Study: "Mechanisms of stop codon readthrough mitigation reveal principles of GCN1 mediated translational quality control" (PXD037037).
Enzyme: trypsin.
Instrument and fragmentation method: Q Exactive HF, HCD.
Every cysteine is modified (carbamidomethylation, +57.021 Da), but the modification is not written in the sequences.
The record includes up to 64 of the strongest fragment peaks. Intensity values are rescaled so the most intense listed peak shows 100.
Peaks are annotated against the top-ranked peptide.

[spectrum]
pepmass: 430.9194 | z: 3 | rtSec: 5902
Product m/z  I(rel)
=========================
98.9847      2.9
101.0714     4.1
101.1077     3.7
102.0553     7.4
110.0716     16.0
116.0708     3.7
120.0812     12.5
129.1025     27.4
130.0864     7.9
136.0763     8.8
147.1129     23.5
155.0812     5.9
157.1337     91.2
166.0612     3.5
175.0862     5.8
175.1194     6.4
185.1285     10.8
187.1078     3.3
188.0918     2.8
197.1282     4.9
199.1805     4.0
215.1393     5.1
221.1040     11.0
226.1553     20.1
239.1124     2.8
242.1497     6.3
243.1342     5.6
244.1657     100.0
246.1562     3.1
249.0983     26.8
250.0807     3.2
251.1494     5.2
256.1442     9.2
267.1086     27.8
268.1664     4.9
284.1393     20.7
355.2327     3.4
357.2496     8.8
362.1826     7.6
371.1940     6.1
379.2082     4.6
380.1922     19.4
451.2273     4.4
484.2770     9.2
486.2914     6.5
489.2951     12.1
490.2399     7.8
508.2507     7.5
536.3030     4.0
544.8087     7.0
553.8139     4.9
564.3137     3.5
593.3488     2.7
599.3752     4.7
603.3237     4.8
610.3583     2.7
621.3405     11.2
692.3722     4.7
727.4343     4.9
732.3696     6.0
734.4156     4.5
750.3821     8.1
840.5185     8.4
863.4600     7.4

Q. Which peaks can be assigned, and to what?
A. 147.11 is y1+ +K, 244.17 is y2+ +P, 357.25 is y3+ +I, 486.29 is y4+ +E, 599.38 is y5+ +I, 727.43 is y6+ +Q, 840.52 is y7+ +L, 489.30 is y8++ +H, 553.81 is y9++ +E, 610.36 is y10++ +I, 185.13 is b2+ +AI, 451.23 is b4+ +EH, 564.31 is b5+ +L, 692.37 is b6+ +Q, 129.10 is y1-H2O+, 130.09 is y1-NH3+, 226.16 is y2-H2O+, 544.81 is y9-H2O++, 157.13 is a2+, 215.14 is int(IE-CO), 239.11 is int(EH-CO), 242.15 is int(LQ), 243.13 is int(IE), 249.10 is int(EH-H2O), 251.15 is int(HL), 267.11 is int(EH), 355.23 is int(LQI), 362.18 is int(IEH-H2O), 371.19 is int(QIE), 379.21 is int(HLQ), 380.19 is int(IEH), 484.28 is int(LQIE), 508.25 is int(EHLQ), 101.07 is immonium Q, 101.11 is immonium K, 102.06 is immonium E, 110.07 is immonium H

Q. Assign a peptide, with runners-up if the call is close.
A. AIEHLQIEIPK
Reliability: very strong, 99%

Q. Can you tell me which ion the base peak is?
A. It is y2+ at m/z 244.1657: the last 2 residues (PK), charge 1+.

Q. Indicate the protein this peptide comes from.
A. Lipase_GDSL domain-containing protein (CELE_F36A2.9, Q8I4J6, Caenorhabditis elegans), residues 283 to 293.

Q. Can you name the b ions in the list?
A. b2, b4, b5 and b6.